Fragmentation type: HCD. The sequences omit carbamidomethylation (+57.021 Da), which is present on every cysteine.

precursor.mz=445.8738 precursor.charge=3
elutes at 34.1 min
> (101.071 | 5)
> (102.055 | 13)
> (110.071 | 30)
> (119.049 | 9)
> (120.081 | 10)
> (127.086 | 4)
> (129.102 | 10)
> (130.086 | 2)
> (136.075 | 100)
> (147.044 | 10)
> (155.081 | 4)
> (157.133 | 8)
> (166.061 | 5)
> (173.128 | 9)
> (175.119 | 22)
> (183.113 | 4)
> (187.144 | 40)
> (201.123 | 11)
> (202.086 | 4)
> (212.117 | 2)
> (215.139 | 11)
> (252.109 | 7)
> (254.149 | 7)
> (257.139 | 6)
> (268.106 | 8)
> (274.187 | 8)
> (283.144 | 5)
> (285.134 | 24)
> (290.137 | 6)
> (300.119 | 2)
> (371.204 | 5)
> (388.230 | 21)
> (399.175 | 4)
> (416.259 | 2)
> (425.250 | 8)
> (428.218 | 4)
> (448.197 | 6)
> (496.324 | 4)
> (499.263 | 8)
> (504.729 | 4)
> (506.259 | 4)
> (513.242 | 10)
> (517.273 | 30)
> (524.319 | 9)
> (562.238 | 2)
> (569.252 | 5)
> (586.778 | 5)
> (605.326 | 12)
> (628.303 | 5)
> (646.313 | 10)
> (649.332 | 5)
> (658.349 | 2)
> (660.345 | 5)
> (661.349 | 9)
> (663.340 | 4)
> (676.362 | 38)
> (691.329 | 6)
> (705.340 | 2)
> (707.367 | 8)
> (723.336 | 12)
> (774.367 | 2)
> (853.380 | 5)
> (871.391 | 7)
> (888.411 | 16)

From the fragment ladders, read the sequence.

The neutral mass is 1334.600 Da for the 3+ precursor at m/z 445.8738.

The y series goes from the C-terminus, and its starting value is water plus a proton (19.018):
y1 175.119: +156.101 = R
y2 274.187: +99.068 = V
y3 388.230: +114.043 = N
y4 517.273: +129.043 = E
y5 646.313: +129.040 = E
y6 774.367: +128.054 = Q
y7 888.411: +114.044 = N
Mass difference, last y ion to MH+: 447.20 = an unread stretch

The b series is read from the N-terminus and starts from a proton (1.007):
b 448.197: +447.190 = an unread stretch
b 562.238: +114.041 = N

What the steps support is (447.190 Da)NQEENVR; they leave the rest open.

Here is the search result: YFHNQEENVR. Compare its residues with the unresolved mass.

- YFH: calculated 447.191, observed 447.190
Whole peptide: calculated 1334.600 Da, measured 1334.600.

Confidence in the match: 99%
Annotated peaks: y_1 175.119, y_2 274.187, y_3 388.230, y_4 517.273, y_5 646.313, y_6 774.367, y_7 888.411, y_8(2+) 513.242, y_9(2+) 586.778, b_3 448.197, b_4 562.238, y_3-17 371.204, y_4-18 499.263, y_5-18 628.303, y_7-17 871.391, y_8-17(2+) 504.729, a_2 283.144, internal HN 252.109, internal FH-28 257.139, internal FH 285.134, internal FHN 399.175, Imm-Q 101.071, Imm-E 102.055, Imm-H 110.071, Imm-F 120.081, Imm-Y 136.075